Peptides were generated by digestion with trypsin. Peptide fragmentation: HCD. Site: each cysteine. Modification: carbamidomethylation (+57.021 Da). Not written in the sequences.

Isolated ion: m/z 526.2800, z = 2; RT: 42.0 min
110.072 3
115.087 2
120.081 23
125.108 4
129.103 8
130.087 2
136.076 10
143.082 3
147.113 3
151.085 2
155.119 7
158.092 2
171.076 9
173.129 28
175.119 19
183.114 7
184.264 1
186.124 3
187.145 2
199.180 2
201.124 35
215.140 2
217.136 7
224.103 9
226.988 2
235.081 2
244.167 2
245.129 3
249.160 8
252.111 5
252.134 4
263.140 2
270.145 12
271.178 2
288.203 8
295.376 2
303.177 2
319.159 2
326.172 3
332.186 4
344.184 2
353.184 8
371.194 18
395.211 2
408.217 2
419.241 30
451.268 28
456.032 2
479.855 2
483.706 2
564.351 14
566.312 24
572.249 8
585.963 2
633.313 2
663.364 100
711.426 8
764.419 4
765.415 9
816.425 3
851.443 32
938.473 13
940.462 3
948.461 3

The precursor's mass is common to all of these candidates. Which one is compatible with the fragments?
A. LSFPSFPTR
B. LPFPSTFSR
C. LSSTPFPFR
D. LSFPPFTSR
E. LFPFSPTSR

LSSTPFPFR (C). Counting the matched b and y ions gives 4 for A, 2 for B, 9 for C, 4 for D and 2 for E.

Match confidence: 0.90
Ions assigned: y(5) 663.364, b(2) 201.124, y(7) 851.443, y(3) 419.241, a(2) 173.129, y(4) 566.312, imm. F 120.081, y(1) 175.119, b(4)-H2O 371.194, y(8) 938.473, b(3)-H2O 270.145, int PF-CO 217.136, b(2)-H2O 183.114, y(6) 764.419, y(5) 2+ 332.186, int PF 245.129, y(1)-NH3 158.092